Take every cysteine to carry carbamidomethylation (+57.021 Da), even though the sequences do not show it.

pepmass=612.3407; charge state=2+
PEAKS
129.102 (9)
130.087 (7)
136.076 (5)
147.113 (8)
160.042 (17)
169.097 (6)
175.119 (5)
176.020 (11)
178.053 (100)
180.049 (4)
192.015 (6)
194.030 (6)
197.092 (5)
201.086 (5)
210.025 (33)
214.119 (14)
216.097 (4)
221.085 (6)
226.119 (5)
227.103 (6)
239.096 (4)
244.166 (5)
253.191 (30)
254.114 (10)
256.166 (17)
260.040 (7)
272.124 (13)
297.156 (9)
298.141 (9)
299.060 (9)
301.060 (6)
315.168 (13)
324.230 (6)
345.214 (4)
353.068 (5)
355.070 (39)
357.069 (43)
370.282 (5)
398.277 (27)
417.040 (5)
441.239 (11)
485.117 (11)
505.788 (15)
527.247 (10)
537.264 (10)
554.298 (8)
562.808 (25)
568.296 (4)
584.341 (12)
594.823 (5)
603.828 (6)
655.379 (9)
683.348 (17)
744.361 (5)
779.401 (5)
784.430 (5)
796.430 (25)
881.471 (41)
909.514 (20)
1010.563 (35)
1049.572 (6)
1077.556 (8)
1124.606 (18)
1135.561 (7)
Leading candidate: VNTLIRPD[-18.0106]GEK
Probability: 0.85
PTMs: dehydration on D8
Precursor mass error: -0.1 ppm
Taxon: Mus musculus
Measured neutral mass: 1222.667 Da
Ion assignments: 129.10 is y1-H2O, 130.09 is y1-NH3, 147.11 is y1, 197.09 is b2-NH3, 214.12 is b2, 297.16 is b3-H2O, 298.14 is b3-NH3, 315.17 is b3, 505.79 is y9^2+, 527.25 is y5, 554.30 is y10-NH3^2+, 562.81 is y10^2+, 603.83 is prec-NH3^2+, 683.35 is y6, 779.40 is y7-NH3, 796.43 is y7, 909.51 is y8, 1010.56 is y9, 1124.61 is y10

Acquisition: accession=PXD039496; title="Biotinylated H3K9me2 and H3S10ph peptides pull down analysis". Source organism: Mus musculus. Experimental condition: strain: EGFP-SSC cell line; material: spermatogonial stem cell lysate; treatment: H3K9me2 peptide bait; time: 48 h differentiation co-culture; extract: biotin-streptavidin peptide pull-down, on-bead digest. Digested with trypsin. The data come from Orbitrap Fusion Lumos. Peaks come from MaxQuant's processed lists, in which most multiply charged fragments are given as 1+.